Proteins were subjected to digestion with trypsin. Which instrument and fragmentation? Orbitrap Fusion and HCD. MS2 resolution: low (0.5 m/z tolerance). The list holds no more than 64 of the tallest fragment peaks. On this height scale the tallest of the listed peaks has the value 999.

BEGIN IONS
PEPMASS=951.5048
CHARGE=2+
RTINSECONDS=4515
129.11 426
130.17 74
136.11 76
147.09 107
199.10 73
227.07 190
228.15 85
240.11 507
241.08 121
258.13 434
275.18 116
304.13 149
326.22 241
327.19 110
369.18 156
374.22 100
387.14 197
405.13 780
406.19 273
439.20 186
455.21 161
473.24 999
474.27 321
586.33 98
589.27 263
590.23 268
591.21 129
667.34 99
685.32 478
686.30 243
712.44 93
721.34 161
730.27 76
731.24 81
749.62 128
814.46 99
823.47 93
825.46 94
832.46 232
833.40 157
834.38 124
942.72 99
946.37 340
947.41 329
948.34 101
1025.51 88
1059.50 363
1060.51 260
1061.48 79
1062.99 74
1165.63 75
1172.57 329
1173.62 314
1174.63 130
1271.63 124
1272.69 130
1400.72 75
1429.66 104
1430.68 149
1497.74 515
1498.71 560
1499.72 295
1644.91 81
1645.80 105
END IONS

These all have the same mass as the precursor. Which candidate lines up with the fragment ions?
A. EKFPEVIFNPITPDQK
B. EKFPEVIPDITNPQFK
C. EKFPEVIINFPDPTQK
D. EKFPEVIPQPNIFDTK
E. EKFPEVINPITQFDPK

C - EKFPEVIINFPDPTQK.

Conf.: 0.99
Identified fragments:
| m/z | ion |
|---|---|
| 129.11 | y1-H2O |
| 147.09 | y1 |
| 240.11 | b2-H2O |
| 258.13 | b2 |
| 275.18 | y2 |
| 387.14 | b3-H2O |
| 405.13 | b3 |
| 406.19 | b3 isotope |
| 455.21 | y4-H2O |
| 473.24 | y4 |
| 474.27 | y4 isotope |
| 667.34 | y6-H2O |
| 685.32 | y6 |
| 686.30 | y6 isotope |
| 712.44 | b6-H2O |
| 730.27 | b6 |
| 749.62 | y13^2+ |
| 825.46 | b7-H2O |
| 832.46 | y7 |
| 833.40 | y7 isotope |
| 942.72 | precursor-H2O^2+ |
| 946.37 | y8 |
| 1059.50 | y9 |
| 1060.51 | y9 isotope |
| 1172.57 | y10 |
| 1271.63 | y11 |
| 1400.72 | y12 |
| 1429.66 | b12 |
| 1497.74 | y13 |
| 1644.91 | y14 |